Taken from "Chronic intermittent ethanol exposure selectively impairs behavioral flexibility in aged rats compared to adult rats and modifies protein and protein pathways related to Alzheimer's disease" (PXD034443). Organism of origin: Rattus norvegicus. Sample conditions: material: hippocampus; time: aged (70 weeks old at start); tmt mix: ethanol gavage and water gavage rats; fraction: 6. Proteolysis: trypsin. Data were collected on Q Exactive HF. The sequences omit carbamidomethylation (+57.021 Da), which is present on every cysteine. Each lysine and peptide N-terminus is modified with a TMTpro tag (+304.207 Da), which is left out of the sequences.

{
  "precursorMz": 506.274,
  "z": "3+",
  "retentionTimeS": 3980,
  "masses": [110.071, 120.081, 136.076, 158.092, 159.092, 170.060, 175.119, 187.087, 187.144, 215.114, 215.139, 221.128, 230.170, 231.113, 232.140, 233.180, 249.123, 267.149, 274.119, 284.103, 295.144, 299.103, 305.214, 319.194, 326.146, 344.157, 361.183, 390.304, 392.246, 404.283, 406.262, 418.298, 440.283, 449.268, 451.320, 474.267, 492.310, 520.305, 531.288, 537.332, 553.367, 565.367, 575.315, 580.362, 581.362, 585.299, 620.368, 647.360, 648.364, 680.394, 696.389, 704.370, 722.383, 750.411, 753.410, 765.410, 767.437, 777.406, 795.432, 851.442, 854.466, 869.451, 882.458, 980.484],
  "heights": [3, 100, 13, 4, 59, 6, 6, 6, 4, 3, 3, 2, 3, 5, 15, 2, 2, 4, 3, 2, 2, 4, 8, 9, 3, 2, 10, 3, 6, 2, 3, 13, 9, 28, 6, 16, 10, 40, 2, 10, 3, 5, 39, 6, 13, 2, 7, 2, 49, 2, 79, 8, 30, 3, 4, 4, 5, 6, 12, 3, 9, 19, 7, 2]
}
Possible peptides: {"SGAQFFTLEGR": "99%"}
Mods: only the fixed ones; Chemical formula: C62[13C]7H106N16[15N]2O20; Theoretical neutral mass: 1515.8006 Da; Intensity explained: 59%; Bonds covered: 10 of 10; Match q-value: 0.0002; Protein match: Ankyrin 3 (Ank3, A0ABK0M8U1); Observed mass: 1515.800 Da; Stretches of unproven order: none
Peaks accounted for: 120.081: imm F, 158.092: y1-NH3, 175.119: y1, 187.144: int(TL-CO), 215.114: y2-NH3, 215.139: int(TL), 221.128: int(FT-CO), 231.113: int(FT-H2O), 232.140: y2, 249.123: int(FT), 267.149: int(FF-CO), 295.144: int(FF), 305.214: whole tag, 344.157: y3-NH3, 361.183: y3, 392.246: b1, 449.268: b2, 474.267: y4, 492.310: a3, 520.305: b3, 575.315: y5, 620.368: a4, 648.364: b4, 704.370: y6-H2O, 722.383: y6, 767.437: a5, 795.432: b5, 851.442: y7-H2O, 869.451: y7, 980.484: y8-NH3